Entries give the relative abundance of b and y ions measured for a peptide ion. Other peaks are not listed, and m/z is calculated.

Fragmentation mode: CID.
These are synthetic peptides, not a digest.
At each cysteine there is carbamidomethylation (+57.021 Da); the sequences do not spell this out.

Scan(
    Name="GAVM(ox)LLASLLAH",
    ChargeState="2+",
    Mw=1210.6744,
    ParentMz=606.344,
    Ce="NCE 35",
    mz=np.array([227.114,228.134,340.198,362.721,375.170,419.263,453.282,488.254,492.781,540.314,542.315,577.834,611.351,672.375,724.435,759.407,837.519,872.491,984.555,985.575,1056.612,1083.623]),
    y=np.array([9,3,15,1,6,2,14,24,14,100,41,73,18,28,34,15,16,10,10,14,5,1]),
    ion=["y2","b3","y3","y7 2+","b4","y8 2+","y4","b5","y9 2+","y5","y10 2+","y11 2+","y6","b7","y7","b8","y8","b9","y9","b10","b11","y10"]
)

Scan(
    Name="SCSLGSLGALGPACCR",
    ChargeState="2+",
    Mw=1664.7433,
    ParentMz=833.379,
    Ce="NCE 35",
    mz=np.array([335.102,452.710,495.180,505.208,581.279,592.240,663.270,666.332,705.324,709.848,720.292,762.345,789.863,904.413,946.466,961.434,1003.488,1074.518,1161.550,1171.578,1218.572,1331.608,1418.688,1491.639]),
    y=np.array([4,2,6,3,1,2,44,3,6,4,100,3,2,11,22,36,14,10,7,4,11,4,2,2]),
    ion=["b3","y8 2+","y3","b5","y11 2+","b6","y5","y13 2+","b7","y14 2+","y6","b8","y15 2+","y8","b10","y9","b11","y10","y11","b13","y12","b14","y14","b15"]
)

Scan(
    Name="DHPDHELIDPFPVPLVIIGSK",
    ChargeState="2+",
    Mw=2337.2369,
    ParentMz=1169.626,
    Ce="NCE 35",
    mz=np.array([404.250,465.173,517.334,602.232,616.403,707.325,729.487,731.274,756.859,826.540,844.358,861.928,911.462,937.543,957.442,968.004,995.056,1022.661,1024.546,1043.583,1053.057,1072.469,1096.573,1112.112,1266.782,1316.591,1381.809,1494.893,1512.712,1607.977,1609.765,1737.020,1821.917,1874.079,1935.001]),
    y=np.array([2,2,4,2,2,1,1,6,1,17,8,1,6,5,27,4,2,11,4,22,2,72,2,40,100,7,23,8,11,6,2,2,2,3,2]),
    ion=["y4","b4","y5","b5","y6","b12 2+","y7","b6","b13 2+","y8","b7","b15 2+","b16 2+","y17 2+","b8","b17 2+","y18 2+","y10","b18 2+","y19 2+","b19 2+","b9","b20 2+","y20 2+","y12","b11","y13","y14","b13","y15","b14","y16","b16","y17","b17"]
)

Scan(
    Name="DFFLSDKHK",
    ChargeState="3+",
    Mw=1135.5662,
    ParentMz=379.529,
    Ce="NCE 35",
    mz=np.array([263.103,264.150,307.666,364.208,410.171,437.743,495.738,511.277]),
    y=np.array([15,2,3,21,1,100,1,2]),
    ion=["b2","y4 2+","y5 2+","y6 2+","b3","y7 2+","b8 2+","y8 2+"]
)